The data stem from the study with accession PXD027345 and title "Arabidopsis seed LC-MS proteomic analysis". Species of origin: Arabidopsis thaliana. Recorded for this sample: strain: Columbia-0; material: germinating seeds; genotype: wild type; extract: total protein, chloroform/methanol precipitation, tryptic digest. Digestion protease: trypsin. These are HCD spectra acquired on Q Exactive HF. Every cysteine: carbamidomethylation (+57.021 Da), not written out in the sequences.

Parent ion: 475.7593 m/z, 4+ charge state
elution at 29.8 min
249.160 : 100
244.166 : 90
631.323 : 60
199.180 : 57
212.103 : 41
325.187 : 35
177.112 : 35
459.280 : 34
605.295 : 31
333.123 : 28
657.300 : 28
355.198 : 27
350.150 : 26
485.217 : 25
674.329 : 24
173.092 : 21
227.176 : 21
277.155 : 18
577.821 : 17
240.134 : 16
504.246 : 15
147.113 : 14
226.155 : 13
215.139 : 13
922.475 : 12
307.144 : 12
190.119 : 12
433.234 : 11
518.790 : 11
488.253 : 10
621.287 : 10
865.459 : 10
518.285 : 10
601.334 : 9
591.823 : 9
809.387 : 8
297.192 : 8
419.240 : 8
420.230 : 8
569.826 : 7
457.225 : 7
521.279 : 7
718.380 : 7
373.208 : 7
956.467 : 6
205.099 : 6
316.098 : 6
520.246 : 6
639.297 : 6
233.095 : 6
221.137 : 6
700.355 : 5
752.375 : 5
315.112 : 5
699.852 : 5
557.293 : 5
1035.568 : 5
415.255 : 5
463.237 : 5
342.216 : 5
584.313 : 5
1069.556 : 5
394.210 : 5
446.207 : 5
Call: IIEKPM[+15.9949]HIGFLTMEPK, 0.98
Molecular formula: C87H142N20O23S2 | Theoretical neutral mass: 1898.9998 Da | Precursor mass error: +4.4 ppm | Intensity explained: 33% | Order not fixed by the main ion series: E3-H7
Assigned peaks: y1 147.113 | a2 199.180 | y2-H2O 226.155 | b2 227.176 | y2 244.166 | y3-H2O 355.198 | y3 373.208 | b7²⁺ 433.234 | y4 504.246 | b9²⁺ 518.285 | b9²⁺ M+1 518.790 | b10²⁺ 591.823 | y5 605.295 | y12-H2O²⁺ 699.852 | y12-H2O²⁺ M+1 700.355 | y6 718.380 | b7 865.459 | y8 922.475 | b9 1035.568